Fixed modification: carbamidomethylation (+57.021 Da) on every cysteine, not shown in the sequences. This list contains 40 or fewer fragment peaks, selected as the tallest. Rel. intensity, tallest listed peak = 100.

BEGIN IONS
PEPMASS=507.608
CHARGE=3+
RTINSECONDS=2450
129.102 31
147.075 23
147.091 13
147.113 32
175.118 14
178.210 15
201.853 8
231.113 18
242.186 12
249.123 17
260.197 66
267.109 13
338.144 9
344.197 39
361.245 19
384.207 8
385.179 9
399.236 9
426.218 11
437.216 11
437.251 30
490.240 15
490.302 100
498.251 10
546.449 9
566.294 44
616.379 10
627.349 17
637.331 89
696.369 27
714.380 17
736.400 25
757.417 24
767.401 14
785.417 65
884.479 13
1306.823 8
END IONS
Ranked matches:
* RIELDSAVAEYVR (high, 99%)
Chemical formula: C66H109N19O22
Calculated mass: 1519.7995 Da
Intensity explained: 44%
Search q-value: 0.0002
From protein: Uncharacterized protein (MSMEI_2642, I7FC48)
Location: 172-184
Measured neutral mass: 1519.802 Da
Assigned peaks: y1 at 175.12, b7-H2O^2 at 384.21, b3 at 399.24, y3 at 437.25, y4 at 566.29, b5 at 627.35, y5 at 637.33, b6-H2O at 696.37, b6 at 714.38, y6 at 736.40, a7 at 757.42, b7-H2O at 767.40, b7 at 785.42, b8 at 884.48

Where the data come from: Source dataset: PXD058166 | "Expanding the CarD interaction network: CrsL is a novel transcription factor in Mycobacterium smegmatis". This one is from Mycolicibacterium smegmatis. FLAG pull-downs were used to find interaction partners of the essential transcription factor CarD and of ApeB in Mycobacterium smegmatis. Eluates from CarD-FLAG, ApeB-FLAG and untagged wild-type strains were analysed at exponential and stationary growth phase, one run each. The digestion used trypsin. The instrument in this experiment was Orbitrap Fusion Lumos; ions were fragmented by HCD.